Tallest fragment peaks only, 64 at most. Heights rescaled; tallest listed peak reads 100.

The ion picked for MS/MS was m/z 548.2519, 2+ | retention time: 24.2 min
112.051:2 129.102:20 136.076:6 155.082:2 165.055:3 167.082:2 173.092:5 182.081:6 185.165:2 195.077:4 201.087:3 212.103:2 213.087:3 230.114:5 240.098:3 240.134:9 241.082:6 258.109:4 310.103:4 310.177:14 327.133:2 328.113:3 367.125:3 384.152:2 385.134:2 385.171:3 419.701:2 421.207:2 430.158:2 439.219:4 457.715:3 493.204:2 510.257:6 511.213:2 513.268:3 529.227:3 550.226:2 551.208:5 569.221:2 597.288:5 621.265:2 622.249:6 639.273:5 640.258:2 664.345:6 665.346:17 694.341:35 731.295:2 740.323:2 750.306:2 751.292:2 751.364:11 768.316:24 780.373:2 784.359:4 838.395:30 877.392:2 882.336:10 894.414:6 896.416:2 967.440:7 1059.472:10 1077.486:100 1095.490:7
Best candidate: QESGPSAEKY - 99%
Chemical formula: C46H70N12O19
Bond coverage: 9 of 9
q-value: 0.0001
Order not fixed by the main ion series: none
Fragment annotation:
imm Y: 136.076
GP internal: 155.082
AE-CO internal: 173.092
y1: 182.081
AE internal: 201.087
a2: 230.114
b2-H2O: 240.098
b2-NH3: 241.082
b2: 258.109
y2: 310.177
b3-H2O: 327.133
b3-NH3: 328.113
b4-H2O: 384.152
b4-NH3: 385.134
PSAE internal: 385.171
y8^2: 419.701
y3-H2O: 421.207
y3: 439.219
b9^2: 457.715
y4: 510.257
PSAEK internal: 513.268
b6-NH3: 569.221
y5: 597.288
b7-H2O: 639.273
b7-NH3: 640.258
y6: 694.341
y7: 751.364
b8-H2O: 768.316
y8: 838.395
b9-H2O: 896.416
y9: 967.440
parent: 1095.490

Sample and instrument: The sample was taken from Homo sapiens. Conditions of this sample: material: primary tumor tissue (sigmoid colon); clinical group: colon adenocarcinoma; extract: HLA class I peptides (W6/32 immunoprecipitation). Enzyme: none (no digestion step). Measured on Orbitrap Ascend.